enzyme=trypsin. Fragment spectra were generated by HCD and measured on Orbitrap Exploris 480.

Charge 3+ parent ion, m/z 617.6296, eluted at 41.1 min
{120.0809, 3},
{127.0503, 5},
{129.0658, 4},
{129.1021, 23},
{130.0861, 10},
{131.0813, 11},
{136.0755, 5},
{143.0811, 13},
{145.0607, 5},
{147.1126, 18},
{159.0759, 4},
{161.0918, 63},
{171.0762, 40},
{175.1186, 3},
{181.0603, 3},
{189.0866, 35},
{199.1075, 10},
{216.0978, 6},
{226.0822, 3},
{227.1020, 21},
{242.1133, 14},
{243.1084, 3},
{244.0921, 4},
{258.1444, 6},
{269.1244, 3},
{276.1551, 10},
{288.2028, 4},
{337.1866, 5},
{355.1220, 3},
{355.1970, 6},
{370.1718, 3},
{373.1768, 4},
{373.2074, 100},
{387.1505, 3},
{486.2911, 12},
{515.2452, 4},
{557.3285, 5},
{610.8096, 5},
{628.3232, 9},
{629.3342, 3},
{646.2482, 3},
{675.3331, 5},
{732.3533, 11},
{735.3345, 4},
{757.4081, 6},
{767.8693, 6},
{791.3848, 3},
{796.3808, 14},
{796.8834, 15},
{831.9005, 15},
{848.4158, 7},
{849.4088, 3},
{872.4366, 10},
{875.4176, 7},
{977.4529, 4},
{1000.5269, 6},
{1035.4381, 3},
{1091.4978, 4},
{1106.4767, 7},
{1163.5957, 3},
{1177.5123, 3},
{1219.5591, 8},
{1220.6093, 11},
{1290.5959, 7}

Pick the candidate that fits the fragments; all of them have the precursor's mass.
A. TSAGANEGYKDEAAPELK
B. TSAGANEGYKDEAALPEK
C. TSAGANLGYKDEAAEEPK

B: TSAGANEGYKDEAALPEK.

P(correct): 99%
Fragment ions:
147.1126 y1
276.1551 y2
373.2074 y3
486.2911 y4
557.3285 y5
757.4081 y7
872.4366 y8
1000.5269 y9
1163.5957 y10
1220.6093 y11
610.8096 y11^2
675.3331 y12^2
732.3533 y13^2
767.8693 y14^2
796.3808 y15^2
831.9005 y16^2
875.4176 y17^2
189.0866 b2
129.1021 y1-18
130.0861 y1-17
258.1444 y2-18
355.1970 y3-18
171.0762 b2-18
242.1133 b3-18
370.1718 b5-18
161.0918 a2
129.0658 int(AG)
131.0813 int(SA-28)
143.0811 int(AA)
159.0759 int(SA)
199.1075 int(PE-28)
216.0978 int(SAG)
226.0822 int(NE-18)
227.1020 int(PE)
243.1084 int(GAN)
244.0921 int(NE)
387.1505 int(DEAA)
136.0755 immonium Y
796.8834 y15^2+i